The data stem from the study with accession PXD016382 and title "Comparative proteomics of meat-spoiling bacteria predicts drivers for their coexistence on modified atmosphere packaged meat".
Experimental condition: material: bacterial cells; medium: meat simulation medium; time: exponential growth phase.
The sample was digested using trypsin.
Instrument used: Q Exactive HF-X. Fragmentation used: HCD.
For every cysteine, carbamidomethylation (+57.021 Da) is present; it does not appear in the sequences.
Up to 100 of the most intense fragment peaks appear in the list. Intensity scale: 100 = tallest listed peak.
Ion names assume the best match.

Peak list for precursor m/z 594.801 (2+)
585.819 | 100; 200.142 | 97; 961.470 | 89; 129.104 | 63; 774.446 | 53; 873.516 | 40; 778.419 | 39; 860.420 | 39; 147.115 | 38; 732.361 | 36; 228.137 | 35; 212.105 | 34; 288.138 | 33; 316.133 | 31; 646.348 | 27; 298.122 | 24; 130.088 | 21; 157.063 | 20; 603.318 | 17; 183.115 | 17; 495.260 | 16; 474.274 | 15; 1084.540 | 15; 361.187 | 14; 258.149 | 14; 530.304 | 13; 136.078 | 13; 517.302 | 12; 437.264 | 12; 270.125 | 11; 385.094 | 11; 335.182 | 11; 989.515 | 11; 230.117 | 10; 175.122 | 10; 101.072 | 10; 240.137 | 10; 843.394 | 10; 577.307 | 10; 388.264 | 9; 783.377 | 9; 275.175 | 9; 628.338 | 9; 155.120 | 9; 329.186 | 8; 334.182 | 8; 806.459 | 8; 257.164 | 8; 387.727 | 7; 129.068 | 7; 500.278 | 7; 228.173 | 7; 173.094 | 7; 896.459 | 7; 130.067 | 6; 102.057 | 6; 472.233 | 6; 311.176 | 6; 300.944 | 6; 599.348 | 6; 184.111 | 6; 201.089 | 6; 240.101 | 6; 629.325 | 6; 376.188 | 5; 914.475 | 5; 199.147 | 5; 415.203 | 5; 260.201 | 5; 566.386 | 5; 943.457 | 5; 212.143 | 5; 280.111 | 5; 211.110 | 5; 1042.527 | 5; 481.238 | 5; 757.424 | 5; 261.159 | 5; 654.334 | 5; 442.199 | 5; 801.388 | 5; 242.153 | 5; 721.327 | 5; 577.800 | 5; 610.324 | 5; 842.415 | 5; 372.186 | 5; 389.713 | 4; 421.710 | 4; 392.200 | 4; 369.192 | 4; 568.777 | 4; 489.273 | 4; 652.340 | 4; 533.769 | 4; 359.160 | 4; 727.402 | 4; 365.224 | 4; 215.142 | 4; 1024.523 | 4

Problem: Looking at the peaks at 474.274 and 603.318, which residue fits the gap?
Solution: A gap of 129.044 fits glutamate (E), residue mass 129.043.

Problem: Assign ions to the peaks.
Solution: y1 (175.122); y3 (361.187); y4 (474.274); y5 (603.318); y6 (732.361); y7 (860.420); y8 (961.470); y8++ (481.238); b2 (228.137); b3 (329.186); y7-H2O (842.415); y7-NH3 (843.394); y7-H2O++ (421.710); y8-H2O (943.457); y8-H2O++ (472.233); b2-NH3 (211.110); b3-H2O (311.176); a2 (200.142); internal TQE (359.160); immonium Q (101.072); immonium E (102.057)

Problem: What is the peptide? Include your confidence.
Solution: NLTQEELGER, probability 0.90
Likely co-fragmented peptide: EWVKEELQK, 2+, precursor 594.82. Ions: y1 (147.115); y2 (275.175); b2 (316.133); b3 (415.203); y4 (517.302); y5 (646.348); y6 (774.446); b6 (801.388); y7 (873.516); b7 (914.475); b8 (1042.527)